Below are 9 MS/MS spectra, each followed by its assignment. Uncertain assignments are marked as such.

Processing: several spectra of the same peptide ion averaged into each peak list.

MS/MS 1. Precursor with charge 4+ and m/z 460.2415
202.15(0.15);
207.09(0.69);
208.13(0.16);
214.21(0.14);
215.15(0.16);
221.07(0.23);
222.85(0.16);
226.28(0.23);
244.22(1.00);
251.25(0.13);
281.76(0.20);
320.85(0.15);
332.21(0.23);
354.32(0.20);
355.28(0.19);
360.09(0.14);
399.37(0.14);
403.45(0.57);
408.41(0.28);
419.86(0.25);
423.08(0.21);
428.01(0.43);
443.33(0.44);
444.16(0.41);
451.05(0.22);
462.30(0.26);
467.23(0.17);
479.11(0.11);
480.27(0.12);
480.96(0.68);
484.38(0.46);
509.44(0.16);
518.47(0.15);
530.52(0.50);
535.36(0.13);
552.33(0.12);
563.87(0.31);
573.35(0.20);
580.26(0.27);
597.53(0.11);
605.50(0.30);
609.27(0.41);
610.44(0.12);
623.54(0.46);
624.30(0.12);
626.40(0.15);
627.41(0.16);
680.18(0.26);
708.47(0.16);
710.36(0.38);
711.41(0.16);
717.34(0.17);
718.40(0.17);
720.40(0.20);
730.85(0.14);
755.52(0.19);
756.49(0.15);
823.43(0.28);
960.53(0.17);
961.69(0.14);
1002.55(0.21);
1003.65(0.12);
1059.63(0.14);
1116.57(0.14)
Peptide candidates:
  GSSFTLSVVHLHEAEPK (firm)
Share of listed intensity explained: 33%
Backbone bonds with an ion: 11 of 16
Source protein: Septum site-determining protein MinC (minC, P18196)
Residues: 10-26
Species: Escherichia coli
Order not shown by the fragments: G1-F4, A14-E15, P16-K17
Annotated peaks: 244.22 [y2], 222.85 [y4^2], 573.35 [y5], 710.36 [y6], 823.43 [y7], 960.53 [y8], 480.96 [y8^2], 1059.63 [y9], 530.52 [y9^2], 580.26 [y10^2], 623.54 [y11^2], 730.85 [y13^2], 480.27 [b5], 462.30 [b5-H2O], 680.18 [b7 or y12^2], 711.41 [y6+i]

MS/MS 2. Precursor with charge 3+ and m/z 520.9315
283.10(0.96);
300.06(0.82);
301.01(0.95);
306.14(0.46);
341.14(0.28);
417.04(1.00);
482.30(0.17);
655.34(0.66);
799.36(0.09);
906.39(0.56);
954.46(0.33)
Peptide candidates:
  AKVDQLSNDVNAMR (tentative)
Annotated peaks: 306.14 [y2], 906.39 [y8], 655.34 [b6]

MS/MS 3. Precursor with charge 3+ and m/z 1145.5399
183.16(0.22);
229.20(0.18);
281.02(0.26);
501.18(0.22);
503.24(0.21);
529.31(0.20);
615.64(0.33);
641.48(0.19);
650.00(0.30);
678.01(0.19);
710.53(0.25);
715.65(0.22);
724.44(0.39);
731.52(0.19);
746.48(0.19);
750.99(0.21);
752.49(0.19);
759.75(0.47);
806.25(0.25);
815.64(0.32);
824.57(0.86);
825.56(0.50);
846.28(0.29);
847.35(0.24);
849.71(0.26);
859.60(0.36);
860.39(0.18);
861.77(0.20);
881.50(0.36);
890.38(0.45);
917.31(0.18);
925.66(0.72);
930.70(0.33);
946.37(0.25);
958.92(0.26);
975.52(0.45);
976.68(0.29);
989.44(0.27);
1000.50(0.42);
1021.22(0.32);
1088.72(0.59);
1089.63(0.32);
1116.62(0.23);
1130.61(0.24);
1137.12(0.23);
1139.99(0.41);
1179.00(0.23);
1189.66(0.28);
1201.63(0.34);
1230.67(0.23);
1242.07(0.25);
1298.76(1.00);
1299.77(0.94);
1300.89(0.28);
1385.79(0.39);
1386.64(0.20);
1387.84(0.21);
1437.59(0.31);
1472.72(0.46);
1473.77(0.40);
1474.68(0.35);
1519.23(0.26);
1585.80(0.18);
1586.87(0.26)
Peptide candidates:
  MGSGVASGEDRAEEAAEMAISSPLLEDIDLSGAR (good)
Share of listed intensity explained: 47%
Backbone bonds with an ion: 12 of 33
Source protein: Cell division protein FtsZ (ftsZ, P0A9A6)
Residues: 225-258
Species: Escherichia coli
Order not shown by the fragments: M1-A6, S7-A15, M18-A19, E26-D27, I28-R34
Annotated peaks: 731.52 [y7], 975.52 [y9], 1088.72 [y10], 1201.63 [y11], 1298.76 [y12], 650.00 [y12^2], 1385.79 [y13], 1472.72 [y14], 1585.80 [y15], 958.92 [y18^2], 503.24 [b6], 724.44 [b15^2], 759.75 [b16^2], 824.57 [b17^2], 925.66 [b19^2], 1230.67 [b25^2], 229.20 [y2-NH3], 815.64 [b17-H2O^2], 976.68 [y9+i], 1089.63 [y10+i], 1299.77 [y12+i], 1386.64 [y13+i], 1473.77 [y14+i]

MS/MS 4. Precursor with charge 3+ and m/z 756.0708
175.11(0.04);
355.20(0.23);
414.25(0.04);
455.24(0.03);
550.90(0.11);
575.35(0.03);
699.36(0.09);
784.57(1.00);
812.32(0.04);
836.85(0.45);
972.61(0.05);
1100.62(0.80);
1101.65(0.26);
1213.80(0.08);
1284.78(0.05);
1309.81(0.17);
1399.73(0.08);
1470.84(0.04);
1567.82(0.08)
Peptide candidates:
  AEQAIWPADALPGIRPQFASK (good)
Share of listed intensity explained: 72%
Backbone bonds with an ion: 6 of 20
Source protein: Alpha-2-macroglobulin (yfhM, P76578)
Residues: 604-624
Species: Escherichia coli
Order not shown by the fragments: A1-W6, P12-K21
Annotated peaks: 1100.62 [y10], 550.90 [y10^2], 1213.80 [y11], 1284.78 [y12], 1399.73 [y13], 1470.84 [y14], 1567.82 [y15], 784.57 [y15^2], 699.36 [b6], 972.61 [b18-H2O^2], 1101.65 [y10+i]

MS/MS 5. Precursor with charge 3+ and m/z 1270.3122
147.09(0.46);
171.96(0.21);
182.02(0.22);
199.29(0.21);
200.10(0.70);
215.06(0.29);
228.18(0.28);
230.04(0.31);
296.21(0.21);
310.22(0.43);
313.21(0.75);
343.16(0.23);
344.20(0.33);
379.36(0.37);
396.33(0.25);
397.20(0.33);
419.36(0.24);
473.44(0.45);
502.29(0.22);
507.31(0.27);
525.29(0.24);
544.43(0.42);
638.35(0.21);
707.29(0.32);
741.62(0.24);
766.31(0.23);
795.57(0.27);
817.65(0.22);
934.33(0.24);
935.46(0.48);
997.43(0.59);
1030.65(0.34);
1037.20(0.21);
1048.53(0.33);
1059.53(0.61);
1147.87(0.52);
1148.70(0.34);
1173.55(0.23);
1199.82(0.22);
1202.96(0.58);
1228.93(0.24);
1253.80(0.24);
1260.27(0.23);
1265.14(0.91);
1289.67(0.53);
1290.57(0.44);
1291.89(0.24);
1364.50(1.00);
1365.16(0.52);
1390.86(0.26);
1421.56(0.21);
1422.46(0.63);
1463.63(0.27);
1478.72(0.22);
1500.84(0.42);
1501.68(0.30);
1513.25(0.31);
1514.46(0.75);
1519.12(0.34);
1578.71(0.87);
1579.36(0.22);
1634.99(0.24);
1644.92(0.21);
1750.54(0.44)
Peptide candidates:
  QAITQLEALDNRYPFGPYSQQVQLDLIYAYYK (good)
Share of listed intensity explained: 34%
Backbone bonds with an ion: 13 of 31
Source protein: Outer membrane protein assembly factor BamD (bamD, P0AC02)
Residues: 50-81
Species: Escherichia coli
Order not shown by the fragments: Q1-A2, T4-E7, A8-L9, D10-R12, Y13-S19, Q20-V22, Q23-L24, D25-I27
Annotated peaks: 147.09 [y1], 310.22 [y2], 473.44 [y3], 544.43 [y4], 707.29 [y5], 1048.53 [y8], 1289.67 [y10], 1644.92 [y13], 1228.93 [y20^2], 1421.56 [y23^2], 1513.25 [y25^2], 200.10 [b2], 313.21 [b3], 1750.54 [b30^2], 182.02 [b2-H2O], 296.21 [b3-NH3], 396.33 [b4-H2O], 397.20 [b4-NH3], 525.29 [b5-NH3], 638.35 [b6-NH3], 1030.65 [b18-H2O^2], 1290.57 [y10+i]

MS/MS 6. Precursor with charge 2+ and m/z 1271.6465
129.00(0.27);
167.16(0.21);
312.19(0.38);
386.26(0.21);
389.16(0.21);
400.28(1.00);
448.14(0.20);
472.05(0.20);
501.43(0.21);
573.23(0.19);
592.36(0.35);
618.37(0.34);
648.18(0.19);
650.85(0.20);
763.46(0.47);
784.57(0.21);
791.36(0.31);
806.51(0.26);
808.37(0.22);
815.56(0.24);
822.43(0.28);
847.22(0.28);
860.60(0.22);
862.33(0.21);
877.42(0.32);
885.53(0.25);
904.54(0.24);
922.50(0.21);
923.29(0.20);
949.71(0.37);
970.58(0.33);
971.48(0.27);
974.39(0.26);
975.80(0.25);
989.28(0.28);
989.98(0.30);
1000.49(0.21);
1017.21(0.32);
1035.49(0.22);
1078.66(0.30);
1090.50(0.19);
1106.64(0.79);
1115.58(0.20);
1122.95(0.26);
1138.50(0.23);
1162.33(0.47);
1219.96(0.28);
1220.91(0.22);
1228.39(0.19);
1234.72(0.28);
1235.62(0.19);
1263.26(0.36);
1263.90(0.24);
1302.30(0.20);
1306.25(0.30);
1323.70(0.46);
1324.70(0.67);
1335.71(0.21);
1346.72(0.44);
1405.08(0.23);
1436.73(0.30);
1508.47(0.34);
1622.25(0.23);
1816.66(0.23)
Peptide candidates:
  KIAYDTLVMALGSTSNDFNTPGVK (good)
Share of listed intensity explained: 26%
Backbone bonds with an ion: 8 of 23
Source protein: Type II NADH:quinone oxidoreductase (ndh, P00393)
Residues: 112-135
Species: Escherichia coli
Order not shown by the fragments: K1-A3, Y4-V8, G12-N16, D17-N19, P21-K24
Annotated peaks: 400.28 [y4], 501.43 [y5], 877.42 [y8], 1323.70 [y13], 1436.73 [y14], 1115.58 [y21^2], 904.54 [b8], 1035.49 [b9], 1106.64 [b10], 974.39 [y9-NH3], 573.23 [b5-H2O], 1346.72 [b13-NH3], 1078.66 [y10 or a10]

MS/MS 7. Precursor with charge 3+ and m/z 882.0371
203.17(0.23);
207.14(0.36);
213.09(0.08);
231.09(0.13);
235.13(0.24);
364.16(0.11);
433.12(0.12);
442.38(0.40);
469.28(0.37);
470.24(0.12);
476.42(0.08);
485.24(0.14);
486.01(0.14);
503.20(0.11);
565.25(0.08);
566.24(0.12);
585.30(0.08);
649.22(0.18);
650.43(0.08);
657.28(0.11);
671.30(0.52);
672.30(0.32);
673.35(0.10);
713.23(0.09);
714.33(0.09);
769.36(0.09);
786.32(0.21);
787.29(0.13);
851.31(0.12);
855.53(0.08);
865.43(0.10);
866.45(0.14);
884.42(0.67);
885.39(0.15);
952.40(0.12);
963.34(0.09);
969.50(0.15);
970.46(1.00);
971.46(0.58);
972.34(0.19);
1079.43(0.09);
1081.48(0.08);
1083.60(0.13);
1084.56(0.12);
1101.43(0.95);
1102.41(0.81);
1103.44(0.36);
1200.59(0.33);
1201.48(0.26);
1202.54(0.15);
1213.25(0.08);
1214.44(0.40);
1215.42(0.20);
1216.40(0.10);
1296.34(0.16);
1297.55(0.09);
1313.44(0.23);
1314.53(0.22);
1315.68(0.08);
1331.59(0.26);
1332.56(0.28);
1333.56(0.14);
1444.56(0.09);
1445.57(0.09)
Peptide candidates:
  AYEN(deam)SFSGNQDVMVMSPDSDFFR (fair)
  AYENSFSGN(deam)QDVMVMSPDSDFFR (speculative)
The doubt is over which residue is modified.
Source protein: Modulator of FtsH protease HflC (hflC, P0ABC3)
Residues: 302-324
Species: Escherichia coli
Annotated peaks, assuming the first: 469.28 [y3], 671.30 [y5], 786.32 [y6], 442.38 [y7^2], 970.46 [y8], 1101.43 [y9], 1200.59 [y10], 1331.59 [y11], 1083.60 [y19^2], 235.13 [b2], 364.16 [b3], 566.24 [b5], 713.23 [b6], 1214.44 [b11], 1313.44 [b12], 1444.56 [b13], 769.36 [y6-NH3], 865.43 [y7-H2O], 866.45 [y7-NH3], 952.40 [y8-H2O], 1081.48 [b10-H2O], 1079.43 [b20-H2O^2], 207.14 [a2], 657.28 [b12^2 or y11-H2O^2], 470.24 [y3+i], 787.29 [y6+i], 1102.41 [y9+i], 1201.48 [y10+i], 1215.42 [b11+i], 1314.53 [b12+i], 1445.57 [b13+i]

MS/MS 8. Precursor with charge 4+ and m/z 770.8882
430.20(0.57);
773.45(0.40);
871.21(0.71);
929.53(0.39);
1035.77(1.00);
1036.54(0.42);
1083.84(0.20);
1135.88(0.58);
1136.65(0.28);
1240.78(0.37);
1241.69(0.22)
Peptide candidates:
  FSSAFSALAETLDNQEEPEKLTIEPSVK (tentative)
Annotated peaks: 430.20 [y4], 773.45 [y7], 1240.78 [y11], 871.21 [y15^2], 1035.77 [y18^2], 1135.88 [y20^2], 1241.69 [y11+i]

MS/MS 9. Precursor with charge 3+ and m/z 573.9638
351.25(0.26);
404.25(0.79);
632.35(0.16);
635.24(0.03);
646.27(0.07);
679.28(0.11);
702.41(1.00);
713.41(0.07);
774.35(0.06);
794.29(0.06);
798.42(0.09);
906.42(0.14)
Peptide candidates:
  LIEEC(cam)M(ox)ILANISAAR (tentative)
Annotated peaks: 404.25 [y4], 798.42 [y8-NH3], 774.35 [b6-H2O], 702.41 [y7 or b12^2]

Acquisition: Material from Escherichia coli was analysed. Method used for fragmentation: HCD. Fragment tolerance: 0.5 m/z.